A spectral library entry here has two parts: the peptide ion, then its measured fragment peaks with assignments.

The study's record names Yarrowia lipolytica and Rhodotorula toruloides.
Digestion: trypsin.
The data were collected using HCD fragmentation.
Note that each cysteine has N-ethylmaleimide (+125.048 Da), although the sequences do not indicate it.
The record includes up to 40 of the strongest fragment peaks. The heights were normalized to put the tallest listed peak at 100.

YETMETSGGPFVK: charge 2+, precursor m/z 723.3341
```
110.071 ... 13
120.080 ... 12 (imm(F))
129.102 ... 13 (y1-H2O)
136.075 ... 52 (imm(Y))
147.112 ... 11 (y1)
178.053 ... 20
178.309 ... 14
178.328 ... 16
205.099 ... 15 (internal-TM-CO)
233.095 ... 12 (internal-TM)
265.118 ... 65 (a2)
266.160 ... 12
284.171 ... 28
293.112 ... 67 (b2)
355.211 ... 10
376.150 ... 17 (b3-H2O)
394.160 ... 29 (b3)
426.246 ... 20
490.303 ... 13 (y4)
532.220 ... 24
547.327 ... 11 (y5)
557.283 ... 17
604.343 ... 18 (y6)
654.247 ... 11 (b5)
691.374 ... 31 (y7)
704.355 ... 47
714.332 ... 11 (precursor-H2O^2)
792.424 ... 61 (y8)
803.420 ... 12
831.329 ... 46
860.445 ... 43
903.456 ... 14 (y9-H2O)
914.364 ... 14
921.465 ... 73 (y9)
932.380 ... 26
988.495 ... 29
1052.506 ... 48 (y10)
1058.417 ... 11
1153.553 ... 100 (y11)
1282.596 ... 11 (y12)
```
Estimated confidence: high, 99%